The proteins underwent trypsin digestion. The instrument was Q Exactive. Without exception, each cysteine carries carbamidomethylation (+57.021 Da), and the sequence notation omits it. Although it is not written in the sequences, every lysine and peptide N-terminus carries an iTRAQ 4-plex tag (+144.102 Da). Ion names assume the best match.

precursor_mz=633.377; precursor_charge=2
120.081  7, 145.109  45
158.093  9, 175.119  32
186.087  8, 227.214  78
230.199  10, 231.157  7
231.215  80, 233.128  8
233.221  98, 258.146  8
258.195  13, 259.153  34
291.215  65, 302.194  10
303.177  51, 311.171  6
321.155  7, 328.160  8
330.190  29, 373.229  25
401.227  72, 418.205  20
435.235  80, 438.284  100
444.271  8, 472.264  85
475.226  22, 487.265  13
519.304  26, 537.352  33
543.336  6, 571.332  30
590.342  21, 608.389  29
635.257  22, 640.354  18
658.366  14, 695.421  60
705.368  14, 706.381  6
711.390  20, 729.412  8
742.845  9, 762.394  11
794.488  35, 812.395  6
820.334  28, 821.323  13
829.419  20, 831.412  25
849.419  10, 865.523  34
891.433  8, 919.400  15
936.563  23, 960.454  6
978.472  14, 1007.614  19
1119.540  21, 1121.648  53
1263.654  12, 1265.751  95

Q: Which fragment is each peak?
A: 291.215 y(1) +K, 438.284 y(2) +F, 537.352 y(3) +V, 608.389 y(4) +A, 695.421 y(5) +S, 794.488 y(6) +V, 865.523 y(7) +A, 936.563 y(8) +A, 259.153 b(1) +N, 330.190 b(2) +A, 401.227 b(3) +A, 472.264 b(4) +A, 571.332 b(5) +V, 658.366 b(6) +S, 640.354 b(6)-H2O, 711.390 b(7)-H2O, 231.157 a(1), 302.194 a(2), 373.229 a(3), 444.271 a(4), 543.336 a(5), 1265.751 p, 258.146 AVS internal, 120.081 F immonium, 145.109 cleaved tag

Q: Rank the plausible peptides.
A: NAAAVSAVFK
Probability correct: 99%
Other possibilities: none
Further peaks fit a co-eluting peptide: LDNLNDPYR, charge 2, m/z 632.33; its peaks: 175.119 y(1), 435.235 y(3), 487.265 b(3), 829.419 b(6), 891.433 y(7)